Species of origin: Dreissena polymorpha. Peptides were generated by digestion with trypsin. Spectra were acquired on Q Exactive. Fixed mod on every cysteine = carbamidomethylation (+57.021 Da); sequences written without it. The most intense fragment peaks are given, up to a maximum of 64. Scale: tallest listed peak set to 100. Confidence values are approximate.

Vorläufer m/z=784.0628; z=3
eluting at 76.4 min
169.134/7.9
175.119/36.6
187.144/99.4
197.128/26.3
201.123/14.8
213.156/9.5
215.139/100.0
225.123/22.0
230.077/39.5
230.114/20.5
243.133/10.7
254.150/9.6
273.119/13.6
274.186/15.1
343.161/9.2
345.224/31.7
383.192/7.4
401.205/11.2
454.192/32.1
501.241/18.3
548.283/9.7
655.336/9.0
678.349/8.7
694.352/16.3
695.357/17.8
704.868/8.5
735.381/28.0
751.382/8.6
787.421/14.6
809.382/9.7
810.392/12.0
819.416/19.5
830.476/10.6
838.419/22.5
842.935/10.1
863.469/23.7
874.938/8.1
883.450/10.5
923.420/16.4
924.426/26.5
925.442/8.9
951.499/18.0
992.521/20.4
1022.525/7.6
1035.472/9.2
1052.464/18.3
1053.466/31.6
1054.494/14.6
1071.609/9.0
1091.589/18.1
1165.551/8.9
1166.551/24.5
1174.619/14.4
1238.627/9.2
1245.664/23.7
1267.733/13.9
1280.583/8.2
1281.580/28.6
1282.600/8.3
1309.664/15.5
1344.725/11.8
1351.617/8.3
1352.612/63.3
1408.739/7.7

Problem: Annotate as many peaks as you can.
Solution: y1+ = 175.119, a2+ = 215.139, b2-H2O+ = 225.123, int(GGD) = 230.077, b2+ = 243.133, y2+ = 274.186, int(LGGD) = 343.161, b5-H2O+ = 454.192, y11++ = 655.336, y5+ = 678.349, y12++ = 704.868, y6+ = 735.381, y14-CH4SO++ = 787.421, y14++ = 819.416, y7+ = 863.469, y15-NH3++ = 874.938, y15++ = 883.450, b9-H2O+ = 924.426, b9-NH3+ = 925.442, y8+ = 992.521, y9+ = 1091.589, y10-CH4SO+ = 1174.619, y10+ = 1238.627, y11-CH4SO+ = 1245.664, y11+ = 1309.664, y12-CH4SO+ = 1344.725, y12+ = 1408.739

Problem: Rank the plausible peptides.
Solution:
- ELGGDLQTQVAM(ox)VEKGFQEVR: very strong

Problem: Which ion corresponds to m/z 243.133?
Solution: Peak at m/z 243.133, assigned b2+: the first 2 residues (EL), charge 1+.